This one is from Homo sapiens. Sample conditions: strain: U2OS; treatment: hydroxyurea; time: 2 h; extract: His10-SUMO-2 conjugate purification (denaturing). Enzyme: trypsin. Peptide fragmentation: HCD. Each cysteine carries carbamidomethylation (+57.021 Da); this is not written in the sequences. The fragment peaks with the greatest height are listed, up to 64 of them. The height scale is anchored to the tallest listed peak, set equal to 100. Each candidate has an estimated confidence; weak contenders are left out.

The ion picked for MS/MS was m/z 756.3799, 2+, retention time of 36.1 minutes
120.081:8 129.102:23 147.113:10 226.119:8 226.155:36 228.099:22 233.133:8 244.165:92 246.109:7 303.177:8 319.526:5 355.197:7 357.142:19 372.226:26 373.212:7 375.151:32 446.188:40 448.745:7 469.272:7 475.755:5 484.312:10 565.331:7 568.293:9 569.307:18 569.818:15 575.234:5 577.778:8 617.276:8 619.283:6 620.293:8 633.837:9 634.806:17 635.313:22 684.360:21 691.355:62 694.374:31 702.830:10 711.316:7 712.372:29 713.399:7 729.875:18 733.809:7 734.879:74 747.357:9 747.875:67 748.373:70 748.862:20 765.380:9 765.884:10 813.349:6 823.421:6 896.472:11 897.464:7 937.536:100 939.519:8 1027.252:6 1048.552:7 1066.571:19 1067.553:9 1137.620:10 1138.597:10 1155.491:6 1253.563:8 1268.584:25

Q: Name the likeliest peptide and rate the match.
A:
1. (carb)-TTEAEPKPLEEPK, probability 0.99

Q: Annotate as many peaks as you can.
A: y1-H2O (129.102) | y1 (147.113) | y2-H2O (226.155) | b2-H2O (228.099) | y2 (244.165) | b2 (246.109) | y3-H2O (355.197) | b3-H2O (357.142) | y3 (373.212) | b3 (375.151) | b4 (446.188) | y8++ (469.272) | int(PKPLE) (565.331) | y10++ (569.307) | b5 (575.234) | y11++ (633.837) | b11++ (634.806) | b11++ M+1 (635.313) | y12++ (684.360) | y6-H2O (694.374) | prec-NH3++ (747.875) | prec-NH3++ M+1 (748.373) | y8 (937.536) | y9-H2O (1048.552) | y9 (1066.571) | y10 (1137.620) | b11 (1268.584)